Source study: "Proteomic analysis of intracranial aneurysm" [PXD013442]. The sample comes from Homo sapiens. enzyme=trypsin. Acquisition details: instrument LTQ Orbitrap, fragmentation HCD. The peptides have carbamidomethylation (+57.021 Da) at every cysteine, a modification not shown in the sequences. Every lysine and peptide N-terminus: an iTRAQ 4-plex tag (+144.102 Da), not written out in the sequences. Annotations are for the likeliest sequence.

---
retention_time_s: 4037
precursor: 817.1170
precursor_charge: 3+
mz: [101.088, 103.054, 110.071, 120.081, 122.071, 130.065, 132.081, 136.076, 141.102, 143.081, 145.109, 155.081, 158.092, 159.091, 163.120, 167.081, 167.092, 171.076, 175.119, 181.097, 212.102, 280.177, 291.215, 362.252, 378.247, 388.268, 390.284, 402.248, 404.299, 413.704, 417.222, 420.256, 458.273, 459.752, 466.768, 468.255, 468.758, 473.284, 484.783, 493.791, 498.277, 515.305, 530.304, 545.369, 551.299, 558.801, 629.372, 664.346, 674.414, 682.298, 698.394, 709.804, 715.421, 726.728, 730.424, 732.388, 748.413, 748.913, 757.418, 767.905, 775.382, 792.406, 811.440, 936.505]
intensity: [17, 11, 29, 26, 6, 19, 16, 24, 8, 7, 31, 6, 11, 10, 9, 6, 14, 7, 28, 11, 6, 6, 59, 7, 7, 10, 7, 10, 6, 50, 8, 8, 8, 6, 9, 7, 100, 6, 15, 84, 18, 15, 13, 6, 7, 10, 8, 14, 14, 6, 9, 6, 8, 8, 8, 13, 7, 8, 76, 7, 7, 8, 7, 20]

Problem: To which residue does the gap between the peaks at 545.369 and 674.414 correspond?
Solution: A difference of 129.045 is observed; it matches glutamate (E), residue mass 129.043.

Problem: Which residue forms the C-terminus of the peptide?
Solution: Arginine, written R.

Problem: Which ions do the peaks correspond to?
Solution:
- Imm-F, 120.081
- intact tag, 145.109
- y1-NH3+, 158.092
- y1+, 175.119
- internal KE, 402.248
- y8++, 458.273
- b5-H2O++, 459.752
- b5++, 468.758
- y9-H2O++, 484.783
- y9++, 493.791
- y4-NH3+, 498.277
- y4+, 515.305
- b2+, 545.369
- y10++, 551.299
- b7-H2O++, 558.801
- internal KEFD, 664.346
- b3+, 674.414
- y6-NH3+, 698.394
- y6+, 715.421
- b10++, 732.388
- y14-H2O++, 748.413
- y14-NH3++, 748.913
- y14++, 757.418
- b11++, 767.905
- precursor-NH3+++, 811.440
- b5+, 936.505

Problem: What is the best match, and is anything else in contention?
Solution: QKEFDPTITDASLSLPSRR
Assignment confidence: 0.99

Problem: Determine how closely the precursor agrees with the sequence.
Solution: With a calculated m/z of 817.1145, the error comes to +3.1 ppm.

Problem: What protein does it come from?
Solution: Caldesmon (CALD1, Q05682), residues 118 to 136.

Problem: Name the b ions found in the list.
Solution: b2, b3, b5, b10 and b11.

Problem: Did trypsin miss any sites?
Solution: The peptide has 2, after K2 and R18.